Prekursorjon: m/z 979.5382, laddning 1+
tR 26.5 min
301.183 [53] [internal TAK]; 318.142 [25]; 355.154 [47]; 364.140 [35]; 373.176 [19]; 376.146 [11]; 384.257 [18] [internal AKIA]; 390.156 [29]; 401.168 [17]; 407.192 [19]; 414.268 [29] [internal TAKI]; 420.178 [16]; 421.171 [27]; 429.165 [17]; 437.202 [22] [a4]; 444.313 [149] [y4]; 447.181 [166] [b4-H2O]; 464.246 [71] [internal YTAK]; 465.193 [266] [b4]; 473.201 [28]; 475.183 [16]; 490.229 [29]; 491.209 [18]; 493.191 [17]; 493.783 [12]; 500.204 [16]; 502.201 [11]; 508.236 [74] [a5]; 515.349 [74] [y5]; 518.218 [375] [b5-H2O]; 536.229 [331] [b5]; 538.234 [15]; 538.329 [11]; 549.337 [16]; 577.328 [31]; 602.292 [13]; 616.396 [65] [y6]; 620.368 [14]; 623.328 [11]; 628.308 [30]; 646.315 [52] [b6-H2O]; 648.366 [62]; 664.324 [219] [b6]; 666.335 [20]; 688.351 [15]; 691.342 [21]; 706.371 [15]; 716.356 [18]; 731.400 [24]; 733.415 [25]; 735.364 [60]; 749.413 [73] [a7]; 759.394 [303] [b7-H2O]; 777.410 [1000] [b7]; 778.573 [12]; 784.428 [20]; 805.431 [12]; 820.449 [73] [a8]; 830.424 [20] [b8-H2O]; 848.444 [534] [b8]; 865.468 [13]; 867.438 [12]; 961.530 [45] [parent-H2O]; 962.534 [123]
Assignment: AEYTAKIAL (prob. 0.99)
Calculated mass: 978.5386 Da
Precursor error: -7.8 ppm
Cleavages seen: 6 of 8
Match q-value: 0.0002
Protein: Ezrin (EZR, P15311)
Residues whose order the peaks leave open: A1-Y3

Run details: The sample originates from Homo sapiens. Experimental condition: material: pleural effusion cells; clinical group: epithelioid malignant pleural mesothelioma; extract: HLA class I peptides (W6/32 immunoprecipitation). The workflow contained no protease digestion step. Instrument: Bruker Daltonics timsTOF series.